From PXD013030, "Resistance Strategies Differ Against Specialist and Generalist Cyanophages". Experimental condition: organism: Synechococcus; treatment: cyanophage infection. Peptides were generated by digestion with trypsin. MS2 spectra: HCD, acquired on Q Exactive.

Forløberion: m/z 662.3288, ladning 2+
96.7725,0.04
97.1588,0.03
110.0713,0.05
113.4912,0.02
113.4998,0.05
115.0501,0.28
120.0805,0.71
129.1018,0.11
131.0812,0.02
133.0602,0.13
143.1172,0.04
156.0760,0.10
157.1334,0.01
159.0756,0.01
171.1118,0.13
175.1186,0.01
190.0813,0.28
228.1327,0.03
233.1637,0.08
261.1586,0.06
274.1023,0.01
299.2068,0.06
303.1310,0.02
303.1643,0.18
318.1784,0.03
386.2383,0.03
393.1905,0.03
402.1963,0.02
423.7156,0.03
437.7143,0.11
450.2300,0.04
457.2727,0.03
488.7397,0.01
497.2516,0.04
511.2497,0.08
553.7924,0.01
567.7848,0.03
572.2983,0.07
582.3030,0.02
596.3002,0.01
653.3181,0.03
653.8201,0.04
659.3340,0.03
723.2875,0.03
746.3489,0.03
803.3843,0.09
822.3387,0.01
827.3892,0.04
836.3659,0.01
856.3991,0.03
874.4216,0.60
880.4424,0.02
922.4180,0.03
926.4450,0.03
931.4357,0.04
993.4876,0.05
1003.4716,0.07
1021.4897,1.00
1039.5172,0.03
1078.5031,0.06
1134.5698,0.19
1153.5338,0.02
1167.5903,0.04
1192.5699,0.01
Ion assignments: 133.0602 -> y2+, 190.0813 -> y3+, 303.1643 -> y4+, 450.2300 -> y5+, 299.2068 -> b3+, 386.2383 -> b4+, 457.2727 -> b5+, 572.2983 -> b6+, 659.3340 -> b7+, 803.3843 -> b9+, 402.1963 -> b9++, 874.4216 -> b10+, 437.7143 -> b10++, 1021.4897 -> b11+, 511.2497 -> b11++, 1134.5698 -> b12+, 567.7848 -> b12++, 596.3002 -> b13++, 115.0501 -> y2-H2O+, 393.1905 -> b9-H2O++, 1003.4716 -> b11-H2O+, 993.4876 -> a11+, 653.3181 -> p-H2O++, 653.8201 -> p-NH3++, 131.0812 -> int. SA-CO, 143.1172 -> int. AV-CO, 159.0756 -> int. SA, 171.1118 -> int. AV, 228.1327 -> int. IGG, 233.1637 -> int. FI-CO, 261.1586 -> int. FI, 274.1023 -> int. SAD, 303.1310 -> int. SSGA, 318.1784 -> int. FIG, 120.0805 -> imm F
Candidates: {"KAVSADSSGAFIGGG": 0.99}
Calculated monoisotopic mass: 1322.6466 Da | Bond coverage: 10 of 14 | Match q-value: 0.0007 | Measured neutral mass: 1322.643 Da | Order not fixed by the main ion series: K1-V3, S8-G9